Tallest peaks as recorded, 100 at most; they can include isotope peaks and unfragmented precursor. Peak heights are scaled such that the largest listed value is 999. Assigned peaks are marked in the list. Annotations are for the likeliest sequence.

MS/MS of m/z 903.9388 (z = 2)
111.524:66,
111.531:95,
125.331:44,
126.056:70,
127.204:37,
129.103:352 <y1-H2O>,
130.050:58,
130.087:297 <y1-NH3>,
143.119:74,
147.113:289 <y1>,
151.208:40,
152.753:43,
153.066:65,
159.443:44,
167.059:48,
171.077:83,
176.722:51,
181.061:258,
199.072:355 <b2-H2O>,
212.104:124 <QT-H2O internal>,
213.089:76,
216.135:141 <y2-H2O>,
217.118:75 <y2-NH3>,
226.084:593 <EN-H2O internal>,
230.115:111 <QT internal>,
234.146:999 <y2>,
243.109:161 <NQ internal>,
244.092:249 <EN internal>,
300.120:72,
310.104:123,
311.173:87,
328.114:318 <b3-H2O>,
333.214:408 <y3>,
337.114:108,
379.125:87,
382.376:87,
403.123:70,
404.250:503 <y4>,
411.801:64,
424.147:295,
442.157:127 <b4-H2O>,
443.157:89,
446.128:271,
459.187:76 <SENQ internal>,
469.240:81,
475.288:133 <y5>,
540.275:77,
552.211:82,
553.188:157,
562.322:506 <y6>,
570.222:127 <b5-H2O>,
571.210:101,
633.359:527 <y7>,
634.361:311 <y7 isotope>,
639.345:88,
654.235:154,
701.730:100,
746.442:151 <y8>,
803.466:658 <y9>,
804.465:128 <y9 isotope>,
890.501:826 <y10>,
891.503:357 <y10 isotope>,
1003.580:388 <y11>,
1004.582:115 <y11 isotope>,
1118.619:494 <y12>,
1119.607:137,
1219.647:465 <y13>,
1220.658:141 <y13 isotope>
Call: ESENQTDLSGLASAAVSK
Posterior probability: 0.99
Molecular formula: C73H123N21O32
Theoretical neutral mass: 1805.8643 Da
Precursor mass error: -0.7 ppm
Matched intensity: 75%
Cleavages seen: 13 of 17
Source protein: DNA repair protein XRCC4 (XRCC4, Q13426)
Position in protein: 236-253
Taxon: Homo sapiens
Order not fixed by the main ion series: E1-Q5

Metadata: Sample from Homo sapiens. Method used for fragmentation: HCD.